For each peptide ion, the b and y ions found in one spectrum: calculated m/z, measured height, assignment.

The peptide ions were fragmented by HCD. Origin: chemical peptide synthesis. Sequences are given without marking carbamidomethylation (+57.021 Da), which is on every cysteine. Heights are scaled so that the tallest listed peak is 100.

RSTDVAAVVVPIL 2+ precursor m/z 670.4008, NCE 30
132.102 2 y(1)+
245.186 10 y(2)+
342.239 100 y(3)+
351.182 11 b(7)++
400.717 30 b(8)++
441.307 9 y(4)+
450.251 23 b(9)++
460.215 5 b(4)+
499.785 7 b(10)++
548.311 1 b(11)++
630.321 3 b(6)+
701.358 18 b(7)+
800.426 34 b(8)+
899.495 43 b(9)+
998.563 98 b(10)+

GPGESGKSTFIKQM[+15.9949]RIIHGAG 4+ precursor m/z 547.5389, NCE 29
147.076 10 y(2)+
155.081 23 b(2)+
204.098 4 y(3)+
212.103 9 b(3)+
341.146 13 b(4)+
413.905 2 y(11)+++
462.927 2 y(12)+++
496.610 2 y(13)+++
499.764 4 y(9)++
525.621 5 y(14)+++
540.944 4 b(15)+++
563.811 11 y(10)++
568.319 4 y(15)+++
587.326 7 y(16)+++
613.294 2 b(7)+
616.333 32 b(17)+++
620.353 14 y(11)++
659.344 10 b(13)++
662.019 7 b(18)+++
678.358 100 y(19)+++
681.026 6 b(19)+++
693.887 9 y(12)++
710.709 2 y(20)+++
744.411 4 y(13)++
787.927 9 y(14)++
924.001 3 y(17)++
948.442 3 b(10)+

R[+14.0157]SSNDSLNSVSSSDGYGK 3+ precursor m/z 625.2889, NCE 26
204.134 5 y(2)+
331.149 5 b(6)++
367.198 1 y(3)+
387.691 3 b(7)++
424.219 7 y(4)+
444.712 7 b(8)++
488.228 28 b(9)++
537.762 2 b(10)++
539.246 4 y(5)+
550.746 1 y(11)++
574.258 11 b(5)+
581.278 5 b(11)++
607.288 3 y(12)++
626.278 10 y(6)+
661.290 31 b(6)+
713.310 20 y(7)+
774.374 36 b(7)+
800.342 100 y(8)+
888.417 11 b(8)+
899.411 19 y(9)+
975.449 14 b(9)+
986.443 16 y(10)+
1074.517 2 b(10)+
1100.485 11 y(11)+

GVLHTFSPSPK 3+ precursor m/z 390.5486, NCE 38
147.113 29 y(1)+
157.097 21 b(2)+
214.629 5 y(4)++
244.166 100 y(2)+
331.198 23 y(3)+
407.240 2 b(4)+
428.250 26 y(4)+
450.732 4 y(8)++
508.288 3 b(5)+
515.282 14 y(5)+
655.356 2 b(6)+
662.351 7 y(6)+
763.398 19 y(7)+

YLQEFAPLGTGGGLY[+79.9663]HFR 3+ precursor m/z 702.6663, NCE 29
175.119 2 y(1)+
277.155 15 b(2)+
322.187 4 y(2)+
436.694 1 y(6)++
459.246 3 y(3)+
465.205 5 y(7)++
493.716 8 y(8)++
534.256 5 b(4)+
544.240 5 y(9)++
572.750 12 y(10)++
629.292 5 y(11)++
677.819 100 y(12)++
681.324 2 b(5)+
713.337 31 y(13)++
752.361 3 b(6)+
786.872 15 y(14)++
815.360 2 y(5)+
851.393 11 y(15)++
872.381 5 y(6)+
915.422 3 y(16)++
929.403 8 y(7)+
986.424 18 y(8)+
1087.472 7 y(9)+
1144.494 17 y(10)+
1257.578 4 y(11)+
1354.630 14 y(12)+

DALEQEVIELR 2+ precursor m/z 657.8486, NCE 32
175.119 19 y(1)+
187.071 53 b(2)+
288.203 37 y(2)+
300.155 36 b(3)+
417.246 38 y(3)+
429.198 13 b(4)+
443.753 3 y(7)++
530.330 51 y(4)+
557.257 3 b(5)+
629.398 52 y(5)+
686.299 6 b(6)+
758.441 67 y(6)+
785.368 3 b(7)+
886.499 100 y(7)+
1015.542 87 y(8)+
1128.626 13 y(9)+

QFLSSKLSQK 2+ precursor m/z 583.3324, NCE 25
147.113 77 y(1)+
276.134 46 b(2)+
362.203 23 y(3)+
389.218 31 b(3)+
445.769 15 y(8)++
475.287 15 y(4)+
510.280 15 b(9)++
519.303 23 y(9)++
603.382 8 y(5)+
690.414 23 y(6)+
777.446 69 y(7)+
890.531 100 y(8)+
1037.599 8 y(9)+

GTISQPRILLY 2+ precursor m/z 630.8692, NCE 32
159.076 6 b(2)+
182.081 20 y(1)+
272.160 3 b(3)+
295.165 13 y(2)+
359.193 7 b(4)+
427.248 2 b(8)++
487.251 2 b(5)+
677.434 3 y(5)+
740.405 5 b(7)+
774.487 100 y(6)+
853.489 10 b(8)+
902.546 19 y(7)+
966.573 31 b(9)+
989.578 72 y(8)+
1079.657 16 b(10)+
1102.662 10 y(9)+